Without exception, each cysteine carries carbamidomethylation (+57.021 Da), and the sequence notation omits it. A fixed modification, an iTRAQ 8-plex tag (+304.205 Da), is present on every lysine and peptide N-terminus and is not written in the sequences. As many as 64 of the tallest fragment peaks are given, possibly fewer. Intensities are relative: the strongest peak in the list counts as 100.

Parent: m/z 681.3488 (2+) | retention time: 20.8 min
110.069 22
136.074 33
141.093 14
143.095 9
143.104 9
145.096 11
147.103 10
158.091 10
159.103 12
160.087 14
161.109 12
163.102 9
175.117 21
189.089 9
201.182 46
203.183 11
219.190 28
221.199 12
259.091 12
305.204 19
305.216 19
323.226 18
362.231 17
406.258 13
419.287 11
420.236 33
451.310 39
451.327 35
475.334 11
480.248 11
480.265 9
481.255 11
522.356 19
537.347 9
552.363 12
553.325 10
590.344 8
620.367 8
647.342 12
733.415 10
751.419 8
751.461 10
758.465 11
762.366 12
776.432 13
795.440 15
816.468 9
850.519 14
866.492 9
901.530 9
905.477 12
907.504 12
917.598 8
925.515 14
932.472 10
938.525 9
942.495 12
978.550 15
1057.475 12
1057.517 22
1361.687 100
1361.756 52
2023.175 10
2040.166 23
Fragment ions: y1+ +R 175.12, y4+ +ASF 480.27, b1+ +D 420.24, b3+ +VT 620.37, y1-NH3+ 158.09
Sequence: DVTFDASFR
Conf.: good, 90%
Formula: C54[13C]7H92N15[15N]O19
Explained intensity: 8%
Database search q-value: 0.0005
Source protein: Phospholipase A-2-activating protein (Ahy_B03g068150, A0A445A8S8)
Taxon: Arachis hypogaea
Measured neutral mass: 1360.683 Da
Residues whose order the peaks leave open: V2-T3, F4-D5, A6-F8

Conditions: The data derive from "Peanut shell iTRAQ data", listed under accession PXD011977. This sample is of Arachis hypogaea origin. Sample conditions: run type: fraction series; material: shell; extract: high-pH reversed-phase peptide fraction; itraq channels: mixed treatment conditions. Digestion enzyme: trypsin. Which instrument? TripleTOF 5600.